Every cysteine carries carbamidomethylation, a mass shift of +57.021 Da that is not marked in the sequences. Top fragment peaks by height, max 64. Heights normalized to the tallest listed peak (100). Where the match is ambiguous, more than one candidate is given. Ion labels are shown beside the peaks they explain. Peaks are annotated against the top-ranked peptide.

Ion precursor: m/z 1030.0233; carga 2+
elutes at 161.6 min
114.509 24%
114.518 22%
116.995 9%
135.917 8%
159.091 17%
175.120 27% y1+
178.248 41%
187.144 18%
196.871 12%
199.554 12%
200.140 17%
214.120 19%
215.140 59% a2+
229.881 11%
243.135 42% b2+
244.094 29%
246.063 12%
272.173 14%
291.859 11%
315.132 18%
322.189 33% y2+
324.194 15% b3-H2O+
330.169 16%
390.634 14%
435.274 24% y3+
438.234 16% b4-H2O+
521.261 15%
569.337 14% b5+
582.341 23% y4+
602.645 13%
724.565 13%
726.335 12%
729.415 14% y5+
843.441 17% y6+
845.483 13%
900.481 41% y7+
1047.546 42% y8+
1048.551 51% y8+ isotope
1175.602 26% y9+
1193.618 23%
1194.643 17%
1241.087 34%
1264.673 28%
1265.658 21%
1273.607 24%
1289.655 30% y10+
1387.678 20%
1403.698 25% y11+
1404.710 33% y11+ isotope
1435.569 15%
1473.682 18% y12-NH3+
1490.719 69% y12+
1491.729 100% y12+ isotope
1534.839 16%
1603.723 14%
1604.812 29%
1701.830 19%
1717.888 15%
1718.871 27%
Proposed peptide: ELVNLSNNQFGNFFIFR
Assignment confidence: 99%
Modified residues: none | Calculated mass: 2058.0323 Da | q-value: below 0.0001 | Observed mass: 2058.032 Da | Residues the ladder does not order: E1-L2, V3-L5

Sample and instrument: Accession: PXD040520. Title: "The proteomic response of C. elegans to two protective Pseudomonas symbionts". This sample is of Caenorhabditis elegans origin. Conditions of this sample: material: whole body; genotype: wild type; treatment: Pseudomonas lurida MYb11; time: 12 h post L4 (young adult); medium: peptone-free medium plates. Proteins were digested with trypsin. Fragmentation was carried out by HCD, with Orbitrap Fusion Lumos as the instrument.